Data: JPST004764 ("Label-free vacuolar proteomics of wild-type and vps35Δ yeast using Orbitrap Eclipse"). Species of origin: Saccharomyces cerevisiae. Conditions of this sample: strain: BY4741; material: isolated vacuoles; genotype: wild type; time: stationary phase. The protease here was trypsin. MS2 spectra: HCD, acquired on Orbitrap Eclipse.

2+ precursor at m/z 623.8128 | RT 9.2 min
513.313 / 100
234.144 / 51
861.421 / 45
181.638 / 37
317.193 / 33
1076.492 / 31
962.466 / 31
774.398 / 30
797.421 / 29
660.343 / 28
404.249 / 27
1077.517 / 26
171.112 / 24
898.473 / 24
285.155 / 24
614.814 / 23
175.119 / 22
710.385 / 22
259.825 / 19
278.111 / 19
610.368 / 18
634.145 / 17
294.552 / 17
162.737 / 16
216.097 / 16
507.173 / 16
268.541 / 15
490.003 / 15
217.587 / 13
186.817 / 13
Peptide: VANTSNM[+15.9949]PVAAR (prob. 99%)
Elemental formula: C50H87N17O18S
Intensity explained: 53%
From protein: V-type proton ATPase catalytic subunit A (VMA1, P17255)
Protein positions: 773-784
Measured neutral mass: 1245.611 Da
Peptide ends: one end was not made by the enzyme
Fragment assignments: 171.112 b2, 175.119 y1, 216.097 int NT, 285.155 b3, 317.193 y3, 513.313 y5, 614.814 precursor-H2O^2+, 660.343 y6, 774.398 y7, 797.421 y8-CH4SO, 861.421 y8, 898.473 y9-CH4SO, 962.466 y9